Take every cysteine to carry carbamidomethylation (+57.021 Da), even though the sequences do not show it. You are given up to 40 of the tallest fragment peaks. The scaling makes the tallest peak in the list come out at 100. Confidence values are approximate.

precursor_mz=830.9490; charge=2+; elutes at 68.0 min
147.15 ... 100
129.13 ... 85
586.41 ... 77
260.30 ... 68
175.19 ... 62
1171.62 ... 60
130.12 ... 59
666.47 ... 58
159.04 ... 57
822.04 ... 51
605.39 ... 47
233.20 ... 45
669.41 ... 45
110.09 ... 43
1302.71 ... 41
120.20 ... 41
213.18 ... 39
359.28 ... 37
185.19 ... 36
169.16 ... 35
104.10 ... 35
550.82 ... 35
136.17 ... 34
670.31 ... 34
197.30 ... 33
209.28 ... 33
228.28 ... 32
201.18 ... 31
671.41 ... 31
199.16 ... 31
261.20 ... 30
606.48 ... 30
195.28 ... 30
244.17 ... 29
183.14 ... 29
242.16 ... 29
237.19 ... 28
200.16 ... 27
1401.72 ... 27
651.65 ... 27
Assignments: 147.15 (y(1)), 129.13 (y(1)-H2O), 586.41 (b(11)++), 260.30 (y(2)), 1171.62 (b(11)), 666.47 (y(12)++), 822.04 (p-H2O++), 1302.71 (b(12)), 359.28 (y(3)), 104.10 (M immonium), 550.82 (b(10)++), 242.16 (y(2)-H2O), 1401.72 (b(13))
Interpretation: ITDDRVTELGAMVIK - 90%
Modified residues: none
Formula: C71H125N19O24S
Bonds covered: 6 of 14

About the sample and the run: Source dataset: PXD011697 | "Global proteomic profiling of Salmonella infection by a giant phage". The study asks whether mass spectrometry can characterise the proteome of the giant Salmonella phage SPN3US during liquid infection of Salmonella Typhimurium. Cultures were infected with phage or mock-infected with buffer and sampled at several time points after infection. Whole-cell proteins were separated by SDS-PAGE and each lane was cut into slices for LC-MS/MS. Sample details: organism: Salmonella enterica serovar Typhimurium; material: cells; medium: M9CA medium with glucose. Digestion protease: trypsin. Acquisition was done on Orbitrap Fusion Lumos. MS2 resolution: low (0.5 m/z tolerance).